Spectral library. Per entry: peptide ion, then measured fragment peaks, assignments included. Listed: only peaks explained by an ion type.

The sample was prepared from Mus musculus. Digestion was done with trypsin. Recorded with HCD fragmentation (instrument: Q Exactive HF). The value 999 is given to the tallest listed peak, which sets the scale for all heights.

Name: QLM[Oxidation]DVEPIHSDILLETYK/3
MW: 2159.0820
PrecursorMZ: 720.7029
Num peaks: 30
101.071 231 a1+
102.055 251 E immonium
110.072 999 H immonium
129.102 548 y1-H2O+
130.087 273 y1-NH3+
136.076 978 Y immonium
147.113 592 y1+
214.155 523 a2+
242.150 320 b2+
263.070 243 internal M[Oxidation]D
310.176 300 y2+
372.159 651 b3-NH3+
411.224 512 y3+
487.186 590 b4-NH3+
540.267 186 y4+
609.823 789 y10++
632.287 188 b11-H2O++
653.351 232 y5+
714.313 272 b6-H2O+
714.699 355 prec-H2O+++
714.891 736 y12++
766.436 191 y6+
770.407 684 y13-H2O++
779.416 184 y13++
886.458 330 y15++
924.450 212 b8-H2O+
959.978 183 y16++
994.550 195 y8+
1081.580 609 y9+
1218.639 338 y10+
Est. probability: 0.99

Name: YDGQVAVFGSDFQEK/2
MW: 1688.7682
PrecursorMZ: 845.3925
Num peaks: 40
101.071 128 Q immonium
120.081 175 F immonium
129.102 107 y1-H2O+
136.076 442 Y immonium
147.113 103 y1+
171.113 74 internal VA
186.088 267 internal GQ
251.103 116 a2+
258.109 45 internal QE
258.145 81 y2-H2O+
270.181 65 internal VAV
276.156 92 y2+
279.098 385 b2+
285.156 140 internal GQV
301.115 309 internal DGQ
336.119 95 b3+
356.193 99 internal GQVA
386.204 91 y3-H2O+
387.186 91 y3-NH3+
400.183 190 internal DGQV
404.213 133 y3+
407.157 81 internal FGSD
436.183 112 a4+
446.167 123 b4-H2O+
464.178 399 b4+
535.254 89 a5+
546.218 69 b5-NH3+
551.283 275 y4+
563.246 136 b5+
616.275 52 b6-H2O+
617.252 50 b6-NH3+
634.284 129 b6+
666.310 76 y5+
733.356 49 b7+
753.342 123 y6+
810.363 591 y7+
957.432 999 y8+
1056.500 476 y9+
1127.538 826 y10+
1226.606 267 y11+
Est. probability: 0.99